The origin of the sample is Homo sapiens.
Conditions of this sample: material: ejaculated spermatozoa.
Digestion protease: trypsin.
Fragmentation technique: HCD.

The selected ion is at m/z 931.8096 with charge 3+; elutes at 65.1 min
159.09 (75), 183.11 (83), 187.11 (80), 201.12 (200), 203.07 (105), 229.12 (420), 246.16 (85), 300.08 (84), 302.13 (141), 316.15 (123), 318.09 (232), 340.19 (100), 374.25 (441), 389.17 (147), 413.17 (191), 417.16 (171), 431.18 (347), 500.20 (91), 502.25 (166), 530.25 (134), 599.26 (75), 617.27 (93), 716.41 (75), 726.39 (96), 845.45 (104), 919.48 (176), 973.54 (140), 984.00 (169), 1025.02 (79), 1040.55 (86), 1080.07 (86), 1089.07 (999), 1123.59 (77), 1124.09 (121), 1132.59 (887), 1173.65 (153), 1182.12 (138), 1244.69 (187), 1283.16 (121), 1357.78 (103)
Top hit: LDSDVSPLETESYLASLKENIDARK
Match confidence: firm, 99%
Modifications: none
Formula: C120H197N31O45
Precursor error: -0.4 ppm
Matched intensity: 93%
Source protein: Ropporin-1-like protein (ROPN1L, Q96C74)
Location: 178-202
Organism: Homo sapiens
Observed mass: 2792.407 Da
Fragment matches: 187.11 (int VS), 201.12 (a2), 203.07 (int DS), 229.12 (b2), 300.08 (int DSD-H2O), 302.13 (int SDV), 316.15 (b3), 318.09 (int DSD), 340.19 (int PLE), 374.25 (y3), 389.17 (int SDVS), 413.17 (b4-H2O), 417.16 (int DSDV), 431.18 (b4), 502.25 (a5), 530.25 (b5), 599.26 (b6-H2O), 617.27 (b6), 716.41 (y6), 845.45 (y7), 919.48 (y16(2+)), 973.54 (y8), 984.00 (y17(2+)), 1040.55 (y18(2+)), 1080.07 (y19-H2O(2+)), 1089.07 (y19(2+)), 1123.59 (y20-H2O(2+)), 1124.09 (y20-NH3(2+)), 1132.59 (y20(2+)), 1173.65 (y10), 1182.12 (y21(2+)), 1244.69 (y11), 1283.16 (y23(2+)), 1357.78 (y12)